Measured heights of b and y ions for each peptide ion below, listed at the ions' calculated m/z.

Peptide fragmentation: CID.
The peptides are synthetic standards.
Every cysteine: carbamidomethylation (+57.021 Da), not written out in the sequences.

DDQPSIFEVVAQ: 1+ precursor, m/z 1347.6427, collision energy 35
656.289 , 300 (b6); 692.361 , 400 (y6); 803.357 , 300 (b7); 932.400 , 800 (b8); 989.530 , 900 (y9); 1031.468 , 5098 (b9)
1117.589 , 200 (y10); 1130.536 , 9702 (b10); 1201.573 , 10000 (b11); 1232.616 , 200 (y11)

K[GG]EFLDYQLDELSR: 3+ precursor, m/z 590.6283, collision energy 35
175.119 , 200 (y1); 262.151 , 1600 (y2); 310.156 , 100 (y5++); 366.698 , 1801 (y6++); 372.188 , 400 (b2); 374.187 , 100 (b5++)
375.235 , 1700 (y3); 430.727 , 800 (y7++); 455.719 , 1600 (b6++); 504.278 , 3301 (y4); 512.259 , 1300 (y8++); 519.256 , 5898 (b3)
569.772 , 500 (y9++); 576.290 , 10000 (b8++); 619.305 , 8799 (y5); 626.314 , 300 (y10++); 632.340 , 800 (b4); 633.804 , 1801 (b9++)
698.325 , 1200 (b10++); 699.849 , 700 (y11++); 732.389 , 6299 (y6); 747.367 , 2300 (b5); 754.867 , 1400 (b11++); 764.370 , 300 (y12++)
798.383 , 800 (b12++); 860.447 , 600 (y7); 910.430 , 1000 (b6); 1038.489 , 1400 (b7); 1151.573 , 100 (b8)

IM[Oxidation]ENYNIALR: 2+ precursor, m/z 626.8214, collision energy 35
261.127 , 1600 (b2); 288.203 , 600 (y2); 359.240 , 3000 (y3); 390.169 , 700 (b3); 472.324 , 800 (y4); 496.762 , 300 (y8++)
504.212 , 700 (b4); 570.279 , 4700 (y9++); 586.367 , 3000 (y5); 667.276 , 700 (b5); 749.430 , 1801 (y6); 781.319 , 500 (b6)
863.473 , 2200 (y7); 894.403 , 1500 (b7); 965.440 , 400 (b8); 992.516 , 10000 (y8); 1078.524 , 500 (b9); 1139.551 , 200 (y9)

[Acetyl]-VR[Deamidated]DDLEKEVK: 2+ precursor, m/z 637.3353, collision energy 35
246.181 , 3899 (y2); 299.171 , 200 (b2); 321.658 , 200 (b5++); 373.226 , 100 (y6++); 375.224 , 900 (y3); 386.180 , 100 (b6++)
414.198 , 300 (b3); 430.740 , 800 (y7++); 450.227 , 300 (b7++); 488.253 , 3501 (y8++); 503.319 , 2300 (y4); 514.748 , 700 (b8++)
529.225 , 2100 (b4); 564.283 , 1400 (b9++); 566.796 , 5498 (y9++); 632.361 , 300 (y5); 642.309 , 400 (b5); 745.445 , 2100 (y6)
771.352 , 900 (b6); 860.472 , 2800 (y7); 899.447 , 400 (b7); 975.499 , 10000 (y8); 1028.490 , 5400 (b8); 1127.558 , 2600 (b9)
1132.584 , 300 (y9)

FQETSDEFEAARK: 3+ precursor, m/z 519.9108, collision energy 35
276.134 , 1100 (b2); 361.203 , 300 (y6++); 405.177 , 300 (b3); 425.725 , 300 (y7++); 445.288 , 300 (y4); 483.238 , 100 (y8++)
506.225 , 100 (b4); 526.754 , 100 (y9++); 574.331 , 200 (y5); 577.278 , 1400 (y10++); 641.799 , 10000 (y11++); 705.828 , 700 (y12++)
706.310 , 400 (b12++)

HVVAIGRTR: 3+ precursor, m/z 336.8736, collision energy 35
175.119 , 600 (y1); 216.638 , 300 (y3++); 237.135 , 1500 (b2); 276.167 , 200 (y2); 289.176 , 100 (b6++); 301.690 , 200 (y5++)
367.227 , 100 (b7++); 386.743 , 6802 (y7++); 407.240 , 600 (b4); 417.751 , 200 (b8++); 432.268 , 100 (y3); 436.277 , 10000 (y8++)
489.289 , 100 (y4)